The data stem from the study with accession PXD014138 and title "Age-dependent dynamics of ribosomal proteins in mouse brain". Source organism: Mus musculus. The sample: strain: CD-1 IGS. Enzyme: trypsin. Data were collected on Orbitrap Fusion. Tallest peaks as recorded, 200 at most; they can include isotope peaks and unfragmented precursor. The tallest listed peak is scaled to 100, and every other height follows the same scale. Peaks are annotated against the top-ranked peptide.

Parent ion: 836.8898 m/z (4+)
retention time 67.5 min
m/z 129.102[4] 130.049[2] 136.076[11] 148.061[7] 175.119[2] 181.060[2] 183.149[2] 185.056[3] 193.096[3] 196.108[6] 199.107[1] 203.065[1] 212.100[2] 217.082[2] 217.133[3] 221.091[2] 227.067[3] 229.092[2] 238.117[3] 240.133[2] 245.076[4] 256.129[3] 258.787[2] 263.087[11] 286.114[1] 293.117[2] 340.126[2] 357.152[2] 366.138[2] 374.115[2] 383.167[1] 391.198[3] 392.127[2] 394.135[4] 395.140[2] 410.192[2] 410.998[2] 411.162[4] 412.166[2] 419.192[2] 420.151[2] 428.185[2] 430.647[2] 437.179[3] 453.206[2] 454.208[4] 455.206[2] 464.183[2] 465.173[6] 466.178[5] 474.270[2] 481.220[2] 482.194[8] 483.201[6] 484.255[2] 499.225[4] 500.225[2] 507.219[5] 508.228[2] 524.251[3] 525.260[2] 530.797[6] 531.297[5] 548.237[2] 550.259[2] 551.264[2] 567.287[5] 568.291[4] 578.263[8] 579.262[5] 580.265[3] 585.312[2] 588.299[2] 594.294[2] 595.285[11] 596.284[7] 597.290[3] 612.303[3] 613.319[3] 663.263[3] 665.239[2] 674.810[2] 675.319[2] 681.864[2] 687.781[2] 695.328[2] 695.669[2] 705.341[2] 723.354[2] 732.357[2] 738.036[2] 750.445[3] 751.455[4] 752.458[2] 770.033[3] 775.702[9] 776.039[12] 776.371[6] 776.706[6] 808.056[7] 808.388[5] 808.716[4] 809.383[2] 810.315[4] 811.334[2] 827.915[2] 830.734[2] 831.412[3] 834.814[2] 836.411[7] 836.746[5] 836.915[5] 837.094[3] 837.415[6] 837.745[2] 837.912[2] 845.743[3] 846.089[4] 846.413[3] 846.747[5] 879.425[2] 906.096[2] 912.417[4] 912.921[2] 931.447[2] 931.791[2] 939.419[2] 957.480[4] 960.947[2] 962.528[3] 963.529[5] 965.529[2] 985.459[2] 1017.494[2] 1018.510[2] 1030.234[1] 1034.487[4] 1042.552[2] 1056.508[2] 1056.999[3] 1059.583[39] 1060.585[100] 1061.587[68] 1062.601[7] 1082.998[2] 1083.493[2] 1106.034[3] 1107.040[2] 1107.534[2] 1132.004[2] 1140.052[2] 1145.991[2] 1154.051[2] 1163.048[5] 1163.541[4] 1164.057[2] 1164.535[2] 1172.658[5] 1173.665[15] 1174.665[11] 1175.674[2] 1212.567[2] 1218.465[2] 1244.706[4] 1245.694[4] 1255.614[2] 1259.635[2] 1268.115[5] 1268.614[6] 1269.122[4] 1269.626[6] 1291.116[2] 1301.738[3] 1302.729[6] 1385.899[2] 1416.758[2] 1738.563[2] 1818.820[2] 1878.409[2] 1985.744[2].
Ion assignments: 776.039 is b20 3+ isotope; 263.087 is y2; 136.076 is imm. Y; 775.702 is b20 3+; 808.056 is b21 3+; 148.061 is y1; 776.371 is b20 3+ 2nd isotope; 776.706 is b20 3+ 3rd isotope; 1269.626 is b22 2+ 3rd isotope; 1268.614 is b22 2+ isotope; 1163.048 is b20 2+; 1268.115 is b22 2+; 808.388 is b21 3+ isotope; 245.076 is y2-H2O; 810.315 is y7; 499.225 is b9-NH3 2+; 1269.122 is b22 2+ 2nd isotope; 1163.541 is b20 2+ isotope; 808.716 is b21 3+ 2nd isotope; 845.743 is b22 3+; 1106.034 is b19 2+; 240.133 is b2-H2O; 1056.508 is b18 2+; 130.049 is b1; 1154.051 is b20-H2O 2+; 484.255 is b4-H2O; 374.115 is y3-H2O; 939.419 is b8-H2O; 674.810 is b12-H2O 2+; 392.127 is y3
Top hit: (fo)-TKPFPWGDGNHTLFHNPHVNPLPTGYEDE
Estimated confidence: outside chance, 30%
Neutral mass: 3343.530 Da